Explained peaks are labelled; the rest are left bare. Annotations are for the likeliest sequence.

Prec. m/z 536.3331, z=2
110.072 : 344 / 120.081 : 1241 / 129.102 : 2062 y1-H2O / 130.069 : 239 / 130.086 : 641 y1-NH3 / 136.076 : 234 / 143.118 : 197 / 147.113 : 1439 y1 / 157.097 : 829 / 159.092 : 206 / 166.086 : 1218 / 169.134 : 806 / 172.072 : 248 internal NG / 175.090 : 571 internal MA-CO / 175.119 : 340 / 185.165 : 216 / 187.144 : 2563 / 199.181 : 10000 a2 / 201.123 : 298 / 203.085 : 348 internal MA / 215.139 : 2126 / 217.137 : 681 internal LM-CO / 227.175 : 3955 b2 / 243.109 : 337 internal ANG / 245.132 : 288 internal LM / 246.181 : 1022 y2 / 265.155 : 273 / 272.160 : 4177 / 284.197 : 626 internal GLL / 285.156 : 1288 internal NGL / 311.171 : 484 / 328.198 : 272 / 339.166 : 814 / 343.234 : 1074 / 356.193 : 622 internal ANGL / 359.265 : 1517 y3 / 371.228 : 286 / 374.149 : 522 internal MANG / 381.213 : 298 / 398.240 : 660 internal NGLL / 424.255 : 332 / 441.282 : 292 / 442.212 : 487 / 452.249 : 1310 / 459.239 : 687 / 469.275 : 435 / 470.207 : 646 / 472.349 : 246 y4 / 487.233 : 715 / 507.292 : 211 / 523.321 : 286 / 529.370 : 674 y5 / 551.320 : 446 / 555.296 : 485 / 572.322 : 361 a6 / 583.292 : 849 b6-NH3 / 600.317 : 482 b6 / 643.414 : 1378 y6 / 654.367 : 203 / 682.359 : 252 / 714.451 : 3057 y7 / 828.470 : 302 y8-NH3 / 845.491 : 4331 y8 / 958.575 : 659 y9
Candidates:
1. LLMANGLLVK - 99%
Modifications: none
Chemical formula: C49H90N12O12S
Precursor mass error: -0.5 ppm
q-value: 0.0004
Order not shown by the fragments: none

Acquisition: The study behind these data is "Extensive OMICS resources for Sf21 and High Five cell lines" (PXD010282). Organisms in this study: Spodoptera frugiperda and Trichoplusia ni. Protein cleavage by trypsin. Multiply charged fragments may be listed at their singly charged m/z, since the data were charge-deconvoluted.